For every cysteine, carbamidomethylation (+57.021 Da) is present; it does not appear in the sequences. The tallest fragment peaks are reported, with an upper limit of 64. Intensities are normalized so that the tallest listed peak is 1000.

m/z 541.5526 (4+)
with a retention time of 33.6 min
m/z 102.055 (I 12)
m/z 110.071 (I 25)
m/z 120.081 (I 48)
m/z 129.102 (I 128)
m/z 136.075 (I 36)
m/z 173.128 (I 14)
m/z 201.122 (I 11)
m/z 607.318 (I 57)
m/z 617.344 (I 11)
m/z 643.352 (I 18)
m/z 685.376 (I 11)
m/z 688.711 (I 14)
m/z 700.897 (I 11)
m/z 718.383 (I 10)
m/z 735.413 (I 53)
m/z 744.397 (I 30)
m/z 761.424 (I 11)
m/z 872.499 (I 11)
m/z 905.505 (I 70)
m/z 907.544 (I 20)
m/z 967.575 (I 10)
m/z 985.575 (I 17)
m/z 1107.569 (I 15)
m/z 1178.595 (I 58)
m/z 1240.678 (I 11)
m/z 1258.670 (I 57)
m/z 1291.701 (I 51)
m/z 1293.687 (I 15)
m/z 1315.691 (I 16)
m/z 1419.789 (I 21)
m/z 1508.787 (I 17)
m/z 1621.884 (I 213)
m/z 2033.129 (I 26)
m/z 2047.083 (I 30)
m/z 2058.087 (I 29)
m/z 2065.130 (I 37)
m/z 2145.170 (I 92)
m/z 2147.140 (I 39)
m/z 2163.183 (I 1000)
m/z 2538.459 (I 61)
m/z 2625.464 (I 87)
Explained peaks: [(102.055, "Imm-E"), (120.081, "Imm-F"), (173.128, "a2"), (201.122, "b2"), (607.318, "y5"), (643.352, "b6"), (688.711, "y19^3"), (718.383, "y6-NH3"), (735.413, "y6"), (744.397, "b7"), (872.499, "b8"), (905.505, "y8"), (967.575, "b9-H2O"), (985.575, "b9"), (1107.569, "y10"), (1258.670, "b12"), (1291.701, "y12"), (1315.691, "b13"), (1419.789, "y13"), (2047.083, "y19-NH3"), (2163.183, "p")]
Ranked matches:
* VTRTQGTKIASDGLKGRVFE (99%)
Formula: C93H159N29O30
Calculated mass: 2162.1808 Da
Precursor mass error: +0.2 ppm
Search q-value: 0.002
Protein match: Small ribosomal subunit protein eS1 (Rps3a, P97351)
Precursor neutral mass: 2162.181 Da
Residues whose order the peaks leave open: R3-G6, S11-D12, G16-E20

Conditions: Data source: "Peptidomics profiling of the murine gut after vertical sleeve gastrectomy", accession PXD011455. The sample was taken from Mus musculus. The study asks whether raised plasma GLP-1 and PYY after bariatric surgery come from changes in gut hormone production. Peptides were profiled in stomach, intestinal regions and pancreas of mice after vertical sleeve gastrectomy or sham surgery. Sample conditions: extract: 80% acetonitrile supernatant, HLB solid phase extraction, reduced and alkylated peptides. The workflow contained no protease digestion step. For these measurements the instrument was Q Exactive.